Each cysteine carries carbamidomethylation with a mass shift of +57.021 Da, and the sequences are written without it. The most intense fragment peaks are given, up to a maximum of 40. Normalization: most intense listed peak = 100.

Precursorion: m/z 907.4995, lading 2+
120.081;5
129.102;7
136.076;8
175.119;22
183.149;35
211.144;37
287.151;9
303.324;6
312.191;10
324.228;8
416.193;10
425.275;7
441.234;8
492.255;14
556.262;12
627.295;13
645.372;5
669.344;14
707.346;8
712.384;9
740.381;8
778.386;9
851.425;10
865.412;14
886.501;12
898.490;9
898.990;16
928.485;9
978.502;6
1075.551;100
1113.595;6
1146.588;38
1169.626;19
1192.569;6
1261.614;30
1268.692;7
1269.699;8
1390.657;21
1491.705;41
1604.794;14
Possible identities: {"FREIVGPEANLQTLAR": "90%"}
PTMs: none | Chemical formula: C80H132N24O24 | Intensity explained: 23% | Cleavages seen: 4 of 15 | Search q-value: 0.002 | Precursor neutral mass: 1812.984 Da | Order not shown by the fragments: F1-I4, G6-E8, A9-A15
Peak identities:
120.081;5 imm(F)
129.102;7 ?
136.076;8 ?
175.119;22 y1
183.149;35 ?
211.144;37 ?
287.151;9 b2-NH3
303.324;6 ?
312.191;10 ?
324.228;8 ?
416.193;10 b3-NH3
425.275;7 ?
441.234;8 ?
492.255;14 ?
556.262;12 ?
627.295;13 ?
645.372;5 b5
669.344;14 b12-NH3++
707.346;8 ?
712.384;9 ?
740.381;8 ?
778.386;9 ?
851.425;10 ?
865.412;14 ?
886.501;12 y8
898.490;9 prec-H2O++
898.990;16 prec-NH3++
928.485;9 b8
978.502;6 ?
1075.551;100 ?
1113.595;6 ?
1146.588;38 ?
1169.626;19 y11
1192.569;6 ?
1261.614;30 ?
1268.692;7 y12
1269.699;8 y12 isotope
1390.657;21 ?
1491.705;41 ?
1604.794;14 ?

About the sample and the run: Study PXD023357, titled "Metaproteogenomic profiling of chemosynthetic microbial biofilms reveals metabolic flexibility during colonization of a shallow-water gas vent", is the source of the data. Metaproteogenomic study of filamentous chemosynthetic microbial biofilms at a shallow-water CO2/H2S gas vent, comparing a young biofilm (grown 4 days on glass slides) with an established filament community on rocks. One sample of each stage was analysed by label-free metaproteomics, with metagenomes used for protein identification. The sample: organism: microbial mat metagenome (Epsilon- and Gammaproteobacteria); material: filamentous microbial biofilm; setting: shallow-water marine gas vent, about 3 m depth; extract: total protein, Laemmli buffer and urea, in-gel trypsin digest; method: label-free nanoLC-MS/MS, C18, Q Exactive HF, data-dependent acquisition. Protease for the digest: trypsin.